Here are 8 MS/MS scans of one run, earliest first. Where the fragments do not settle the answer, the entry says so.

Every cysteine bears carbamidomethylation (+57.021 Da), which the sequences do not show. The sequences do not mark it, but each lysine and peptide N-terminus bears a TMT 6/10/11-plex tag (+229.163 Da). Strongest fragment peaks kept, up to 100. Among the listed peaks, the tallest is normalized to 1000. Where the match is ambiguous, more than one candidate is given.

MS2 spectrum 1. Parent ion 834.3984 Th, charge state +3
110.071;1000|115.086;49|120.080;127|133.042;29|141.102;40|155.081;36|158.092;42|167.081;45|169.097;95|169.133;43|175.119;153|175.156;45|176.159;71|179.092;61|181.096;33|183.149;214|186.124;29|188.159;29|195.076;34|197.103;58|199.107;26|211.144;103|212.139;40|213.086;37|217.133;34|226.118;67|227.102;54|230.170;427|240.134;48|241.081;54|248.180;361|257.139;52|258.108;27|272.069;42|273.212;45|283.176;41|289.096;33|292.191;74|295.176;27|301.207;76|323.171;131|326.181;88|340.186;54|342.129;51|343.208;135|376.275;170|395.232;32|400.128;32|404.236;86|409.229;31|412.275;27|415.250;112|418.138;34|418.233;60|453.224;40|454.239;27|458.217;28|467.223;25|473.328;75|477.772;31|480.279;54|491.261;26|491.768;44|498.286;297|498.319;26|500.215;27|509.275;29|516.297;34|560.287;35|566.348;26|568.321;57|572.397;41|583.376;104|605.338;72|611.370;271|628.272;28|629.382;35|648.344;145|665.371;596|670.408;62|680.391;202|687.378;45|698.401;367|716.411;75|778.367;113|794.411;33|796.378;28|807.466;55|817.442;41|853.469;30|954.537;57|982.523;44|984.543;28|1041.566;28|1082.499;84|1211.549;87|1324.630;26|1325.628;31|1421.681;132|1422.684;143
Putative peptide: ANTLS[+79.9663]HFPIECQEPPQPAR (confidence 85%); ANT[+79.9663]LSHFPIECQEPPQPAR (confidence 15%)
Theoretical neutral mass: 2500.1773 Da
Error: -1.6 ppm
Backbone bonds with an ion: 15 of 18
Observed mass: 2500.173 Da
Explained peaks for the first candidate:
y1 175.119
y3 343.208
y5 568.321
y6 665.371
y7 794.411
y9 1082.499
y10 1211.549
y11 1324.630
y12 1421.681
b1 301.207
b2 415.250
b3 516.297
b4 629.382
b5 796.378
b6^2+ 467.223
y1-NH3 158.092
y3-NH3 326.181
y4-NH3 454.239
y6-NH3 648.344
y8-NH3^2+ 453.224
b3-H2O 498.286
b4-H2O 611.370
b5-H3PO4 698.401
b5-H2O 778.367
b6-H3PO4^2+ 418.233
b6-H2O^2+ 458.217
b7-H3PO4 982.523
b7-H3PO4^2+ 491.768
a1 273.212
internal PA-CO 141.102
internal PA 169.097
internal PI-CO 183.149
internal EP-CO 199.107
internal PI 211.144
internal PQ 226.118
internal EP 227.102
internal QE 258.108
internal CQ 289.096
internal PPQ 323.171
internal PIE 340.186
internal ECQ-H2O 400.128
internal ECQ 418.138
internal PPQPA 491.261
internal PIEC 500.215
internal PIECQ 628.272
H immonium 110.071
F immonium 120.080
C(cam) immonium 133.042
whole tag 230.170
y11 13C 1325.628
y12 13C 1422.684

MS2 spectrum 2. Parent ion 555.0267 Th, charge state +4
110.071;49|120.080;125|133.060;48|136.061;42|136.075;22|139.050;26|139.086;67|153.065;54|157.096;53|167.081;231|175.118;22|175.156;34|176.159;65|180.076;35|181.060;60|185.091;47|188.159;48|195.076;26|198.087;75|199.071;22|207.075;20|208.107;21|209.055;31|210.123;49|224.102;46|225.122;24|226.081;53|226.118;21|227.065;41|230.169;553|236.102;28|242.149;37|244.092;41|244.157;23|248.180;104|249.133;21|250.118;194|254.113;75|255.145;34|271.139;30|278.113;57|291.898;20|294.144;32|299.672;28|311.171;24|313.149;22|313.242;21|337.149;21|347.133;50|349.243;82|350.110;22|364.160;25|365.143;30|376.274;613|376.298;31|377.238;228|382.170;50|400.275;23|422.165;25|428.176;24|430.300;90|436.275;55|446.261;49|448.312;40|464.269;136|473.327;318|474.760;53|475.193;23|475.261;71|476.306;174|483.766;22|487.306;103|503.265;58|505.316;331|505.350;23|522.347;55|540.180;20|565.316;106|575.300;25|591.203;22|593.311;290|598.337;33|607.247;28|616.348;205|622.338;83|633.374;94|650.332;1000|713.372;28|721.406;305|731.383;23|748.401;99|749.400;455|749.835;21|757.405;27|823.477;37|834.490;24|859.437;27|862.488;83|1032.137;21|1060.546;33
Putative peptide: FSEGVLQS[+79.9663]PSQDQEK (confidence 95%)
Theoretical neutral mass: 2216.0768 Da
Error: +0.4 ppm
Backbone bonds with an ion: 11 of 14
Observed mass: 2216.078 Da
Explained peaks:
y1 376.274
y2 505.316
y3 633.374
y4 748.401
y7 1060.546
b1 377.238
b2 464.269
b3 593.311
b4 650.332
b5 749.400
b6 862.488
y2-H2O 487.306
y2-H2O^2+ 244.157
y3-NH3 616.348
y5-NH3 859.437
b2-H2O 446.261
b3-H2O 575.300
b5-H2O 731.383
a1 349.243
a2 436.275
a3 565.316
a4 622.338
a5 721.406
a6 834.490
internal GV 157.096
internal PS-H2O 167.081
internal PS 185.091
internal LQ 242.149
internal QD 244.092
internal PSQ 313.149
internal PSQD 428.176
F immonium 120.080
whole tag 230.169

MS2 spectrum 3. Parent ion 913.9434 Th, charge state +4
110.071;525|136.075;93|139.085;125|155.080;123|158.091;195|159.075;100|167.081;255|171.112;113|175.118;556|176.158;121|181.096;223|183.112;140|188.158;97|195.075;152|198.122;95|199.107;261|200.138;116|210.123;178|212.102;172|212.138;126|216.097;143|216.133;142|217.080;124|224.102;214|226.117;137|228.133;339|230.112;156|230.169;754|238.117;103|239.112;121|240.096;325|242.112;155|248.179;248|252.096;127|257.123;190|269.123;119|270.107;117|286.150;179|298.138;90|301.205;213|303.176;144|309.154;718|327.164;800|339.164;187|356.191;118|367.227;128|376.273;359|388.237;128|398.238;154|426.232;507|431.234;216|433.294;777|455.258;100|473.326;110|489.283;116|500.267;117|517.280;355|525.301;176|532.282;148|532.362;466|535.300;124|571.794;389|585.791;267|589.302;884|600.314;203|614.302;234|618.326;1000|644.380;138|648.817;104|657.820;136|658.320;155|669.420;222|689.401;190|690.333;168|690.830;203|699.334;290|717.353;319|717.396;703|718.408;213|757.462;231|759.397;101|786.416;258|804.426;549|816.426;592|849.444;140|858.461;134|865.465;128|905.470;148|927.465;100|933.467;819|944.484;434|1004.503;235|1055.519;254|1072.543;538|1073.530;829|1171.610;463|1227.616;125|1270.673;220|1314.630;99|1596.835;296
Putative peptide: ASETVSEAS[+79.9663]PGSTASQTGVPTQVVQQVQGTQQR (confidence 99%)
Theoretical neutral mass: 3651.7580 Da
Error: -3.7 ppm
Backbone bonds with an ion: 20 of 32
Observed mass: 3651.744 Da
Explained peaks:
y1 175.118
y2 303.176
y3 431.234
y4 532.282
y5 589.302
y6 717.353
y7 816.426
y8 944.484
y9 1072.543
y10 1171.610
y11 1270.673
y14 1596.835
b1 301.205
b2 388.237
b3 517.280
b4 618.326
b5 717.396
b6 804.426
b7 933.467
b8 1004.503
y1-NH3 158.091
y2-NH3 286.150
y8-NH3 927.465
y9-NH3 1055.519
b4-H2O 600.314
b6-H2O 786.416
b9-H3PO4 1073.530
b12-H3PO4 1314.630
a3 489.283
a5 689.401
a7 905.470
internal PG 155.080
internal AS 159.075
internal PT-CO 171.112
internal PT-H2O 181.096
internal PT 199.107
internal QV-CO 200.138
internal QT-H2O 212.102
internal SQ 216.097
internal SE 217.080
internal PGS-H2O 224.102
internal QV 228.133
internal QT 230.112
internal PGS 242.112
internal QQ 257.123
internal PTQ-H2O 309.154
internal PTQ 327.164
internal VQQ 356.191
internal VPTQ 426.232
internal QVVQ 455.258
internal PTQVV 525.301
whole tag 230.169

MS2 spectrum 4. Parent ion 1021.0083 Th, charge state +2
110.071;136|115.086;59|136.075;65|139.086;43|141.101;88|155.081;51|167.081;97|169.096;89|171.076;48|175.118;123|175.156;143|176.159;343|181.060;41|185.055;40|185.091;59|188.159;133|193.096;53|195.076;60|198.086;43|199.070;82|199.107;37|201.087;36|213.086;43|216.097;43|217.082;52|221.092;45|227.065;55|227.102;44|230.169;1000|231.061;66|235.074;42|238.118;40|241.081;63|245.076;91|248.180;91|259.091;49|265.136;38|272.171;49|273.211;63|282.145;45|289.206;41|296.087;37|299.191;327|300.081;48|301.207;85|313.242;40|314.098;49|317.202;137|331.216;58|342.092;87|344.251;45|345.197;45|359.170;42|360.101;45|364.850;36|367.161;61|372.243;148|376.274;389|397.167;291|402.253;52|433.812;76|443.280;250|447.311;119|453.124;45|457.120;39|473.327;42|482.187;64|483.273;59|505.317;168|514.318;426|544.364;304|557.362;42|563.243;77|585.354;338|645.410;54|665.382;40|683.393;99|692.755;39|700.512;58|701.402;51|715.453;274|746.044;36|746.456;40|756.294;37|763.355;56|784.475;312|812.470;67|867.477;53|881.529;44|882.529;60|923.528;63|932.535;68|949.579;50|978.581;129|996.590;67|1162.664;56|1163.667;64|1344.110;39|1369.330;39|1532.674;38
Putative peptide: S[+79.9663]PSLSPSPPS[+79.9663]PLEK (confidence 90%)
Theoretical neutral mass: 2039.9987 Da
Error: +1.6 ppm
Backbone bonds with an ion: 4 of 13
Observed mass: 2040.002 Da
Explained peaks:
y1 376.274
y2 505.317
y4 715.453
b1 397.167
y5-H3PO4 784.475
y6-H3PO4 881.529
y7-H3PO4 978.581
y9-H3PO4 1162.664
b3-H3PO4 483.273
b3-H2O 563.243
b5-H3PO4 683.393
b5-H2O 763.355
b7-H3PO4 867.477
internal PSP 282.145
whole tag 230.169
y9-H3PO4 13C 1163.667

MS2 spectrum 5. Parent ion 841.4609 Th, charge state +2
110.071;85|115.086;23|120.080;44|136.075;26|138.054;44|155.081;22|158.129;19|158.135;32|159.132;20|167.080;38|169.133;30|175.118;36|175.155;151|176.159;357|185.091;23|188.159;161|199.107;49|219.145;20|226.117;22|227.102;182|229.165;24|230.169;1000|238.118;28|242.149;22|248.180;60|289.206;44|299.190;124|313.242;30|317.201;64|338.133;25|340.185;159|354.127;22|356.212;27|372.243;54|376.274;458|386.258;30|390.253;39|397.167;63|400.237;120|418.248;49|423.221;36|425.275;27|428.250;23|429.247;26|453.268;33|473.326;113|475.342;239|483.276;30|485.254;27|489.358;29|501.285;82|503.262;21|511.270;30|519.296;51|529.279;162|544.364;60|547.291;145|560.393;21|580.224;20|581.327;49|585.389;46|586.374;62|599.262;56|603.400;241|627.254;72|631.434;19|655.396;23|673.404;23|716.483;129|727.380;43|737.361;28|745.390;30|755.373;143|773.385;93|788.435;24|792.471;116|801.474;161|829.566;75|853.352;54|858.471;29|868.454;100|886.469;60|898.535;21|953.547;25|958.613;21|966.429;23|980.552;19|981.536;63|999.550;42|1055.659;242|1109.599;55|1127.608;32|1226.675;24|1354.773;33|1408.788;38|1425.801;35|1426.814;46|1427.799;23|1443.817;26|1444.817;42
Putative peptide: S[+79.9663]TEPELIQVK (confidence 80%); ST[+79.9663]EPELIQVK (confidence 20%)
Observed mass: 1680.907 Da
Explained peaks for the first candidate:
y1 376.274
y2 475.342
y3 603.400
y4 716.483
y5 829.566
y6 958.613
y7 1055.659
b1 397.167
b3 627.254
b5 853.352
b6 966.429
y3-H2O 585.389
y3-NH3 586.374
b2-H3PO4 400.237
b3-H3PO4 529.279
b5-H3PO4 755.373
b6-H3PO4 868.454
b7-H3PO4 981.536
b8-H3PO4 1109.599
a3 599.262
parent-H3PO4^2+ 792.471
internal PEL 340.185
internal PELI 453.268
internal PELIQ 581.327
whole tag 230.169

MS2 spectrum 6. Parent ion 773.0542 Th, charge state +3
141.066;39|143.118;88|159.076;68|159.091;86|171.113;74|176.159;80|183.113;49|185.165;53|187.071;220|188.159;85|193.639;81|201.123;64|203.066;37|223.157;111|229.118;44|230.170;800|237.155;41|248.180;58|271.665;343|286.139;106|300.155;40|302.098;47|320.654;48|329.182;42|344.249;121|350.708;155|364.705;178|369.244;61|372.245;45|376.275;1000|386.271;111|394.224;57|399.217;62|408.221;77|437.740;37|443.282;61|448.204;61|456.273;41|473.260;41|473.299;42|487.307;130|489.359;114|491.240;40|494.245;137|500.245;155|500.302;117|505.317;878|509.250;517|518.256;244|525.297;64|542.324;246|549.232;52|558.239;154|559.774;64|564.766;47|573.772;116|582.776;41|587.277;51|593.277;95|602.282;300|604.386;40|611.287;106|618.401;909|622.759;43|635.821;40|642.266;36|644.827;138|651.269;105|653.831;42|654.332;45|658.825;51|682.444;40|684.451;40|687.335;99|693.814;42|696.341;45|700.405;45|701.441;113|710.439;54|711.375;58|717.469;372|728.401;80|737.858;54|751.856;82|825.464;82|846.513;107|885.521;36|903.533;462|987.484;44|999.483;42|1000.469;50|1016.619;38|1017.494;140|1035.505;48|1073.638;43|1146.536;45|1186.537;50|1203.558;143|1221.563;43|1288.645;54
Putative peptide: RSS[+79.9663]WSSDEGIGEVLEK (confidence 95%)
Theoretical neutral mass: 2316.1405 Da
Error: +0.1 ppm
Backbone bonds with an ion: 12 of 15
Observed mass: 2316.141 Da
Explained peaks:
y1 376.275
y2 505.317
y3 618.401
y4 717.469
y5 846.513
y6 903.533
y7 1016.619
y8 1073.638
b1 386.271
b1^2+ 193.639
b2 473.299
b2^2+ 237.155
b3^2+ 320.654
b7^2+ 558.239
b8^2+ 622.759
b9^2+ 651.269
y2-H2O 487.307
y6-H2O 885.521
y7-NH3^2+ 500.302
b2-NH3 456.273
b3-H3PO4 542.324
b3-H3PO4^2+ 271.665
b4-H3PO4 728.401
b4-H3PO4^2+ 364.705
b5-H3PO4^2+ 408.221
b5-H2O^2+ 448.204
b7-H3PO4 1017.494
b7-H3PO4^2+ 509.250
b7-H2O^2+ 549.232
b8-H3PO4 1146.536
b8-H3PO4^2+ 573.772
b9-H3PO4 1203.558
b9-H3PO4^2+ 602.282
b9-H2O^2+ 642.266
b10-H3PO4^2+ 658.825
b11-H3PO4^2+ 687.335
b12-H3PO4^2+ 751.856
internal GI-CO 143.118
internal EG-CO 159.076
internal GI 171.113
internal EG 187.071
internal EV-CO 201.123
internal SD 203.066
internal EV 229.118
internal GEV 286.139
internal EGI 300.155
internal DEG 302.098
W immonium 159.091
whole tag 230.170

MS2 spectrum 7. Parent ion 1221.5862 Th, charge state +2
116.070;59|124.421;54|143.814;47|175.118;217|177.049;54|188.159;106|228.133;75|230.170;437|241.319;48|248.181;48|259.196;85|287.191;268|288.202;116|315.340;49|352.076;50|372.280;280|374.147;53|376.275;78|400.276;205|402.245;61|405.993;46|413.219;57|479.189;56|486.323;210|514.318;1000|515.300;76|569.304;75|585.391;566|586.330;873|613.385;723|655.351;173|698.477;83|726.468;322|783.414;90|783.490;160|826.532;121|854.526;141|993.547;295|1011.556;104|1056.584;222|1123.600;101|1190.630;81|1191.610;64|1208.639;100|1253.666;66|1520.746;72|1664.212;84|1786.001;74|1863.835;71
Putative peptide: GLNVIGASDQS[+79.9663]PLQS[+79.9663]PSNLR (confidence 95%); GLNVIGAS[+79.9663]DQSPLQS[+79.9663]PSNLR (confidence 5%)
Theoretical neutral mass: 2441.1556 Da
Error: +0.9 ppm
Backbone bonds with an ion: 12 of 19
Observed mass: 2441.158 Da
Explained peaks for the first candidate:
y1 175.118
y2 288.202
y3 402.245
y5 586.330
b1 287.191
b2 400.276
b3 514.318
b4 613.385
b5 726.468
b6 783.490
b7 854.526
b9 1056.584
y5-NH3 569.304
y6-H3PO4 655.351
y7-H3PO4 783.414
y9-H3PO4 993.547
b11-H3PO4 1253.666
a1 259.196
a2 372.280
a3 486.323
a4 585.391
a5 698.477
a7 826.532
internal LN 228.133
whole tag 230.170

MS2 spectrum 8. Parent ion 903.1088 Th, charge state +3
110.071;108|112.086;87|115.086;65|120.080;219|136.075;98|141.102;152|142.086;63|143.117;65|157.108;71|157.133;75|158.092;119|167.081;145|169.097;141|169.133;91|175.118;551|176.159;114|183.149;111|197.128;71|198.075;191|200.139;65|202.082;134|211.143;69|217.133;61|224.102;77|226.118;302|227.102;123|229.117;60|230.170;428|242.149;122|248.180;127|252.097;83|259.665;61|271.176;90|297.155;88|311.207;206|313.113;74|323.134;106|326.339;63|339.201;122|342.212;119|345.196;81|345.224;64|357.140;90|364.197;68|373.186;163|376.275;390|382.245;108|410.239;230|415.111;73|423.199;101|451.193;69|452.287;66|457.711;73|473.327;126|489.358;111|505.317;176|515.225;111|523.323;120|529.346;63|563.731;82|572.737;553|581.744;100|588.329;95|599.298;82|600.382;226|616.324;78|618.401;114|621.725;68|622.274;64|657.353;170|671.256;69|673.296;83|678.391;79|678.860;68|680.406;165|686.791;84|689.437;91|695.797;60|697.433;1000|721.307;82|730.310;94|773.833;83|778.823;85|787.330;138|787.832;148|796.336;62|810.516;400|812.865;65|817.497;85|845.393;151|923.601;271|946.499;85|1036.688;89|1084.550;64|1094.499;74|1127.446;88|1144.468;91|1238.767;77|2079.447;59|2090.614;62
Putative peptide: DRDNDS[+79.9663]DDVESNLLLPAGIALR (confidence 99%)
Theoretical neutral mass: 2706.3065 Da
Error: -0.7 ppm
Backbone bonds with an ion: 12 of 21
Observed mass: 2706.305 Da
Explained peaks:
y1 175.118
y5 529.346
y6 600.382
y7 697.433
y8 810.516
y9 923.601
y10 1036.688
b1 345.196
b3 616.324
b5 845.393
b5^2+ 423.199
b8^2+ 621.725
b9^2+ 671.256
y1-H2O 157.108
y1-NH3 158.092
y2-NH3 271.176
y3-NH3 342.212
y7-NH3 680.406
b2-H2O^2+ 242.149
b3-NH3 599.298
b6-H3PO4^2+ 457.711
b7-H3PO4^2+ 515.225
b8-H3PO4 1144.468
b8-H3PO4^2+ 572.737
b9-H3PO4^2+ 622.274
b10-H3PO4^2+ 686.791
b11-H3PO4^2+ 730.310
b12-H3PO4^2+ 787.330
a3 588.329
internal PAG 226.118
internal LPAG 339.201
internal PAGIA 410.239
internal PAGIAL 523.323
R-NH3 immonium 112.086
whole tag 230.170
b12-H3PO4^2+ 13C 787.832

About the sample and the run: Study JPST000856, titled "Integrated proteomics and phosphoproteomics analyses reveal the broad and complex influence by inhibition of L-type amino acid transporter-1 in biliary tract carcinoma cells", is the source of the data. organism=Homo sapiens. Sample details: strain: KKU-100; material: biliary tract cancer cells; extract: IMAC phosphopeptide enrichment. Digest: trypsin. Measured on Q Exactive.